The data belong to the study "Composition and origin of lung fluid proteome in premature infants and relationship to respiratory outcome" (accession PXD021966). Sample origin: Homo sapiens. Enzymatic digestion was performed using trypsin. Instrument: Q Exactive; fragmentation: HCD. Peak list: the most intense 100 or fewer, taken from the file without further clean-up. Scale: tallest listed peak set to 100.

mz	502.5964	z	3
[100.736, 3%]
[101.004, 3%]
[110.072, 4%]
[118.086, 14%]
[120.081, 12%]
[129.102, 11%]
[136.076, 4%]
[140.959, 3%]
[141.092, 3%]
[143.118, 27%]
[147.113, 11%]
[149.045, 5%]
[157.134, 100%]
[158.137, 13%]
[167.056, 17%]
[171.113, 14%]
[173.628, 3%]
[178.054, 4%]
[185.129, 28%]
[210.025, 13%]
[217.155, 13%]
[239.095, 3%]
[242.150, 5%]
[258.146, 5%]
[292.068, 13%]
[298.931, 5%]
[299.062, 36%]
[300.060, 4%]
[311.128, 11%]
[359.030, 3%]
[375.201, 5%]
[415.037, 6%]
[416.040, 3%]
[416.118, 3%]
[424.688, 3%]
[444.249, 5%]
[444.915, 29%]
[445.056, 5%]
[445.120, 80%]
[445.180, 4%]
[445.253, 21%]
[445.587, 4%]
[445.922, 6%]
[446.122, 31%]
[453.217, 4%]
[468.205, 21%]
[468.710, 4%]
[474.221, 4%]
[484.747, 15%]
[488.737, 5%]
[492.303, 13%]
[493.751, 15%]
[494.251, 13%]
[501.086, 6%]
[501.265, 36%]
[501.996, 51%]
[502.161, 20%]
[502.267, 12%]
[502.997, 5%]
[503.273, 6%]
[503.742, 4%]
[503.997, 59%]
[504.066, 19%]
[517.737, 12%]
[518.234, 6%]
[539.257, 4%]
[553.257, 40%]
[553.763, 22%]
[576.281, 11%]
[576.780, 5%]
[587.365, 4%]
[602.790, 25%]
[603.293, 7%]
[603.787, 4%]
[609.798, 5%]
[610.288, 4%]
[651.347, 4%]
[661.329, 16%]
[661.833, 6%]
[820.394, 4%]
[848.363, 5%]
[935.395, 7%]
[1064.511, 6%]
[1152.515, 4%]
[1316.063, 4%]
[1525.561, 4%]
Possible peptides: {"ALGISPFHEHAEVV": "firm, 99%"}
Modifications: none | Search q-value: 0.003 | Species: Homo sapiens | Observed mass: 1504.767 Da | Termini: one end was not made by the enzyme | Order taken from the database: A1-L2, P6-F7, H8-E12
Peak assignments: y1+ at 118.086, y2+ at 217.155, y7+ at 820.394, y9+ at 1064.511, y10++ at 576.281, y12++ at 661.329, b2+ at 185.129, b3+ at 242.150, a2+ at 157.134, int GIS at 258.146, imm H at 110.072, imm F at 120.081, a2+ isotope at 158.137, y10++ isotope at 576.780, y12++ isotope at 661.833